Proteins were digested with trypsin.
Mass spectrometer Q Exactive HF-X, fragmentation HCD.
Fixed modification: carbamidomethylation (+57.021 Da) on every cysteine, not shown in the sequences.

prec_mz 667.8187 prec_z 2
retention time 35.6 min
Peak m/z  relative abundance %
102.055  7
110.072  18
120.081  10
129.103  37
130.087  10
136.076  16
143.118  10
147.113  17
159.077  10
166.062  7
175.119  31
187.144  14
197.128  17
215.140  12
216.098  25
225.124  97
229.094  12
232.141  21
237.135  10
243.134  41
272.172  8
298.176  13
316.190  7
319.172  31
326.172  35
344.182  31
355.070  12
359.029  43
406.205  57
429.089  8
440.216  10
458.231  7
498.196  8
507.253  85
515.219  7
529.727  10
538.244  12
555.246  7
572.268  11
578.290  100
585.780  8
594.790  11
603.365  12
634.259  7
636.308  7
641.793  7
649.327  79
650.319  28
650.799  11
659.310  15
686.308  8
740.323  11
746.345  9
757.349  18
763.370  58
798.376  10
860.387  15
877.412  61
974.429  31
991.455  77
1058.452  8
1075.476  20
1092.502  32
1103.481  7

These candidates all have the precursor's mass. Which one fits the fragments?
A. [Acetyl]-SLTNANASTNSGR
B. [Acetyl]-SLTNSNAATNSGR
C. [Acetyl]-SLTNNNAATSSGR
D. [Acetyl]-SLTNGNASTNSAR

C. Matched b and y ions per candidate: 10 for A, 11 for B, 16 for C and 7 for D.

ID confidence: almost certain
Marked peaks: 102.055: a1 | 175.119: y1 | 215.140: a2 | 216.098: int TN | 225.124: b2-H2O | 229.094: int NN | 232.141: y2 | 243.134: b2 | 316.190: a3 | 319.172: y3 | 326.172: b3-H2O | 344.182: b3 | 406.205: y4 | 440.216: b4-H2O | 507.253: y5 | 538.244: y11-NH3++ | 555.246: b5-NH3 | 572.268: b5 | 578.290: y6 | 594.790: y12-NH3++ | 649.327: y7 | 659.310: p-NH3++ | 686.308: b6 | 740.323: b7-NH3 | 746.345: y8-NH3 | 757.349: b7 | 763.370: y8 | 860.387: y9-NH3 | 877.412: y9 | 974.429: y10-NH3 | 991.455: y10 | 1075.476: y11-NH3 | 1092.502: y11